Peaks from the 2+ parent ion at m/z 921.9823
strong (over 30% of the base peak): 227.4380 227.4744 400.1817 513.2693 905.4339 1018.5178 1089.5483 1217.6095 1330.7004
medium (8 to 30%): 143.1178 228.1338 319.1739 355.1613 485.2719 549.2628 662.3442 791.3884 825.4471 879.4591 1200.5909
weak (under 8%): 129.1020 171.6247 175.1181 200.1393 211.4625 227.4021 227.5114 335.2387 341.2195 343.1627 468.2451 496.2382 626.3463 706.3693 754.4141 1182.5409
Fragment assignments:
y11: 1217.61
b4: 400.18
y10: 1089.55
y12: 1330.70
y9: 1018.52
b5: 513.27
y8: 905.43
a1: 143.12
y11-NH3: 1200.59
a5: 485.27
b8: 825.45
y5: 549.26
y6: 662.34
y7: 791.39
b2: 228.13
y3: 319.17
a2: 200.14
b6: 626.35
b7: 754.41
internal GGDL: 343.16
y1: 175.12
Proposed sequence: [+57.0215]-LGGDLLQALNEITESGR
Estimated probability: 55%
Next best: LGGD[+57.0215]LLQALNEITESGR (15%); another sequence or form (30%)

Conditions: The sample under study is from Mus musculus. Sample conditions: strain: C57BL/6; material: bone marrow; method: proteomics LC-MS/MS, Orbitrap Exploris 240. Proteins were digested with trypsin.